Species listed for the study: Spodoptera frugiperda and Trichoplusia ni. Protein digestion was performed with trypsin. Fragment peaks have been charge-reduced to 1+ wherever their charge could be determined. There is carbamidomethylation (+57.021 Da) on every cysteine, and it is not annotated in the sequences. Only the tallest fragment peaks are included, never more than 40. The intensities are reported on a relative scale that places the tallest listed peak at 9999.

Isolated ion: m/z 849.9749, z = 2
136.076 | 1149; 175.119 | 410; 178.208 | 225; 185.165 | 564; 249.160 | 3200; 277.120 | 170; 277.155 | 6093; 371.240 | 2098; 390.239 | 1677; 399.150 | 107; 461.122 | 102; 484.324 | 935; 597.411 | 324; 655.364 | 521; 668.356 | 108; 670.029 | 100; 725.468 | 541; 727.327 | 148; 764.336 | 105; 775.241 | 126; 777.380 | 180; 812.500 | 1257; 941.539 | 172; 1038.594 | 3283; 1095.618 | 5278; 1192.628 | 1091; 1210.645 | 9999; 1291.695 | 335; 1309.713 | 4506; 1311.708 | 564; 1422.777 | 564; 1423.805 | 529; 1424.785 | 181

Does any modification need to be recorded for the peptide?
Yes. Reportable: deamidation on N5.

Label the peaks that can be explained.
y1 +R	175.12
y3 +PV	371.24
y4 +L	484.32
y5 +I	597.41
y6 +Q	725.47
y7 +S	812.50
y8 +E	941.54
y9 +P	1038.59
y10 +G	1095.62
y11 +N[Deamidated]	1210.65
y12 +V	1309.71
y12^2	655.36
b2 +LY	277.16
b3 +I	390.24
y11-18	1192.63
y12-18	1291.70
a2	249.16
int. N[Deamidated]GPE	399.15
imm. Y	136.08

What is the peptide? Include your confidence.
LYIVN[Deamidated]GPESQILPVR
Estimated confidence: 0.99

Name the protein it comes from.
peptidylamidoglycolate lyase (LOC113501766, A0A7E5WED5, Trichoplusia ni), residues 301 to 315.

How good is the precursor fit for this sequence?
Theoretical m/z = 849.9749, thus error = 0.0 ppm.

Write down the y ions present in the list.
y1, y3, y4, y5, y6, y7, y8, y9, y10, y11 and y12.

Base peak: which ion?
What appears at m/z 1210.645 is y11, namely the last 11 residues (NGPESQILPVR), charge 1+.